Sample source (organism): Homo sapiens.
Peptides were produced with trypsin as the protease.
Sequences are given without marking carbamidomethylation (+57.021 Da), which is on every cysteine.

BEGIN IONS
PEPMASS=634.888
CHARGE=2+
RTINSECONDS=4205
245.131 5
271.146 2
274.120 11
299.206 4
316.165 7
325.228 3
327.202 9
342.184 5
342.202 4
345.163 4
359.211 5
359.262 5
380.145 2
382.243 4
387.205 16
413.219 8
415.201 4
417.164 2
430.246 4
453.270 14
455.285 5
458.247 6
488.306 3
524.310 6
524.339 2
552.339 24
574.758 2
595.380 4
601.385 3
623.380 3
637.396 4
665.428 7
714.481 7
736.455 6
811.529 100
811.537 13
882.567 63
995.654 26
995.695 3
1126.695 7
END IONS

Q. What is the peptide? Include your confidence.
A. AAMLAPLLEVIK
Reliability: 99%

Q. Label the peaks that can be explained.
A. 245.13 = internal-ML | 274.12 = b3 | 342.20 = internal-LEV | 359.21 = a4 | 359.26 = y3 | 387.21 = b4 | 413.22 = internal-MLAP | 430.25 = a5 | 453.27 = internal-PLLE | 455.29 = internal-LLEV | 458.25 = b5 | 488.31 = y4 | 552.34 = internal-PLLEV | 601.39 = y5 | 665.43 = internal-PLLEVI | 714.48 = y6 | 811.53 = y7 | 882.57 = y8 | 995.65 = y9 | 1126.70 = y10

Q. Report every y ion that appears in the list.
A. y3, y4, y5, y6, y7, y8, y9 and y10.